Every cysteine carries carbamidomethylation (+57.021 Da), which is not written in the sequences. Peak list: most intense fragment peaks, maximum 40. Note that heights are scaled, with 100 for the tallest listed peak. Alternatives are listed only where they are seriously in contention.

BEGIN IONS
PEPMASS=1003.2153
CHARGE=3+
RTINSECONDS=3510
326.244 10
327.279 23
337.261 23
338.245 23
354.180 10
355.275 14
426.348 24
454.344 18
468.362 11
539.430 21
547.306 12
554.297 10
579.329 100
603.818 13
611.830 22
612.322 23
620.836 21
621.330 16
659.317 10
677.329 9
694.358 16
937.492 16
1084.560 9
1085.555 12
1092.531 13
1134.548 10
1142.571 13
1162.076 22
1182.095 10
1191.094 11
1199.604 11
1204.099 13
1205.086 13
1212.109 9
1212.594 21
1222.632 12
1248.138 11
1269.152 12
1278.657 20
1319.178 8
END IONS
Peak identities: y5 579.33, y6 694.36, y8 937.49, y9^2+ 547.31, y10^2+ 620.84, b3 355.28, b4 454.34, y6-NH3 677.33, y10-H2O^2+ 611.83, y10-NH3^2+ 612.32, y22-NH3^2+ 1162.08, y23-H2O^2+ 1212.11, y23-NH3^2+ 1212.59, y24-NH3^2+ 1269.15, b3-H2O 337.26, b3-NH3 338.25, a3 327.28, a4 426.35
Best candidate: KIIVLTGAGVSVSCGIPDFRSRDGIYAR (confidence 0.90)
Mods: only the fixed ones
Calculated mass: 3006.6073 Da
Error: +5.6 ppm
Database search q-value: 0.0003
Observed mass: 3006.624 Da
Stretches of unproven order: K1-I3, L5-D18, S21-R22, G24-R28

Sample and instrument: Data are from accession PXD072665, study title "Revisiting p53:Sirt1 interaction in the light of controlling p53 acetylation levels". Taxonomy: Homo sapiens. Experimental condition: material: recombinant Sirt1; treatment: DSBU cross-linking; extract: AspN and trypsin digest. Enzyme used for proteolysis: trypsin.